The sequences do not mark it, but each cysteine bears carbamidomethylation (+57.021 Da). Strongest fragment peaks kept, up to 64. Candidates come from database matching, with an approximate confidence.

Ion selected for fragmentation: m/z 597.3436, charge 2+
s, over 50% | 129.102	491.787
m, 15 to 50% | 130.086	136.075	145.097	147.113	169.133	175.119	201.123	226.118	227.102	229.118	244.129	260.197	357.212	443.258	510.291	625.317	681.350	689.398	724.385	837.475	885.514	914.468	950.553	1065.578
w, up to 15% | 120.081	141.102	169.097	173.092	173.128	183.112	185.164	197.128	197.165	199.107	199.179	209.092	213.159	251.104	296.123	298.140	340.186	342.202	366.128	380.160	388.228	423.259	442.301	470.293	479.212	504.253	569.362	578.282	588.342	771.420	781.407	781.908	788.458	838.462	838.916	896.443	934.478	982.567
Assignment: KDLIVDSYLK
Probability: 65%
Other candidates: KDLIVDSYIK (confidence 30%)
Measured neutral mass: 1192.673 Da
Marked peaks under the best match: {"y1-H2O": 129.102, "y1-NH3": 130.086, "imm. Y": 136.075, "y1": 147.113, "b2-H2O": 226.118, "b2-NH3": 227.102, "b2": 244.129, "y2": 260.197, "b3-NH3": 340.186, "int DLI": 342.202, "b3": 357.212, "int DSY": 366.128, "y3": 423.259, "a4": 442.301, "b4": 470.293, "int DSYL": 479.212, "y4": 510.291, "b5": 569.362, "precursor-H2O++": 588.342, "y5": 625.317, "y6": 724.385, "b7": 771.420, "y7": 837.475, "b8": 934.478, "y8": 950.553, "y9": 1065.578}

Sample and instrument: Proteolytic enzyme: trypsin. The peptide ions were fragmented by HCD; the mass spectrometer was Q Exactive.